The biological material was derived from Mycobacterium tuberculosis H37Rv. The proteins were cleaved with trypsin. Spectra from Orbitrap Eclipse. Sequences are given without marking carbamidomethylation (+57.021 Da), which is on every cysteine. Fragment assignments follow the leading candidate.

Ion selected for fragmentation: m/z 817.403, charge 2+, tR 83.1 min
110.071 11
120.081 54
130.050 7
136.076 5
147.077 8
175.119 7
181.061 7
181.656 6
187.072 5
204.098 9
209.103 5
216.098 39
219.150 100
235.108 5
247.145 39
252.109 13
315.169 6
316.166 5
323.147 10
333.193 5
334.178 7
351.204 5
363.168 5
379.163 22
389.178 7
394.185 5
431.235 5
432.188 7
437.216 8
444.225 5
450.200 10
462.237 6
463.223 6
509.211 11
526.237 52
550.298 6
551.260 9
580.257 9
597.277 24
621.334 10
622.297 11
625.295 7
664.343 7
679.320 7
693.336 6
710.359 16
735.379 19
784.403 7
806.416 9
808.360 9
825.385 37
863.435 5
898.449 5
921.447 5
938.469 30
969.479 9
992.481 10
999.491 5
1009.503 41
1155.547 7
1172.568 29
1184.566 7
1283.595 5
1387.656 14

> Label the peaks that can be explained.
immonium H (110.071), immonium F (120.081), y1-NH3 (130.050), immonium Y (136.076), y1 (147.077), y2-NH3 (187.072), y2 (204.098), internal AH (209.103), internal SQ (216.098), a2 (219.150), internal YA (235.108), b2 (247.145), internal HN (252.109), internal VSQ (315.169), b3-H2O (316.166), internal AHN (323.147), b3 (334.178), internal QYA (363.168), internal SQY (379.163), y4 (389.178), internal AHNA (394.185), internal DLAH (437.216), b4-H2O (444.225), internal SQYA (450.200), b4 (462.237), y5-NH3 (509.211), y5 (526.237), y6 (597.277), b5 (625.295), y7-NH3 (693.336), y7 (710.359), y8-NH3 (808.360), y8 (825.385), y9-NH3 (921.447), y9 (938.469), y10-NH3 (992.481), y10 (1009.503), y11-NH3 (1155.547), y11 (1172.568), y12-NH3 (1283.595), y13 (1387.656)

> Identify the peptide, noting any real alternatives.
{"FVSQYAIDLAHNAGQ": "99%"}

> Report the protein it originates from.
Glucanase (celA1, Q79G13), residues 366 to 380.